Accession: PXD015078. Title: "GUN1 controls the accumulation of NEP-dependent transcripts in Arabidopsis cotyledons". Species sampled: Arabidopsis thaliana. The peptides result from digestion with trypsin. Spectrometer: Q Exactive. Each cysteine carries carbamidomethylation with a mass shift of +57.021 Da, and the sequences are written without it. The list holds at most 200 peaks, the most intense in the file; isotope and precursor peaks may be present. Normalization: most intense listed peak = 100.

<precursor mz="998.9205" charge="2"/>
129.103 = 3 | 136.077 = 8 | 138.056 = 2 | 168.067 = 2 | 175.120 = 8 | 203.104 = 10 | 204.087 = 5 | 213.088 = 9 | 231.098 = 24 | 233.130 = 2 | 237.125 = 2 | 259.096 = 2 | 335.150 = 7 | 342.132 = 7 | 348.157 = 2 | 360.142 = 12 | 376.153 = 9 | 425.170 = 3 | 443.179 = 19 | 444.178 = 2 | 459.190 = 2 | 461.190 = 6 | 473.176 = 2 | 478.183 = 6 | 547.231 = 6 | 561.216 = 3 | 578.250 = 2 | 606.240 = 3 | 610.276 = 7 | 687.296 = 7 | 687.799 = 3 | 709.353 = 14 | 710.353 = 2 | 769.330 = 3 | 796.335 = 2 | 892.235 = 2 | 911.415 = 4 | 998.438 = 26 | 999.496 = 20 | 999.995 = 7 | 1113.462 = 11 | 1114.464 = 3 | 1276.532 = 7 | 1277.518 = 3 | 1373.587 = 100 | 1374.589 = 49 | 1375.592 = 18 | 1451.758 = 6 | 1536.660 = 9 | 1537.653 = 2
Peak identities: 175.120 = y1 +R, 335.150 = y2 +C, 610.276 = y4 +QF, 709.353 = y5 +V, 911.415 = y7 +SD, 1113.462 = y9 +DS, 1276.532 = y10 +Y, 1373.587 = y11 +P, 687.296 = y11²⁺, 1536.660 = y12 +Y, 231.098 = b2 +TE, 360.142 = b3 +E, 461.190 = b4 +T, 213.088 = b2-H2O, 342.132 = b3-H2O, 443.179 = b4-H2O, 606.240 = b5-H2O, 203.104 = a2, 259.096 = int. EE, 376.153 = int. PYD, 136.077 = imm Y, 444.178 = b4-H2O+i, 687.799 = y11²⁺+i, 710.353 = y5+i, 1114.464 = y9+i, 1374.589 = y11+i, 1375.592 = y11+2i, 1537.653 = y12+i
Proposed peptide: TEETYPYDSSDVQFCR
Confidence: 0.99
Alternatives: -
Molecular formula: C85H121N21O33S
Monoisotopic mass: 1995.8156 Da
Error: +5.4 ppm
Explained intensity: 76%
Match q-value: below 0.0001
Observed mass: 1995.826 Da
Order not shown by the fragments: T1-E2, D8-S9, S10-D11, Q13-F14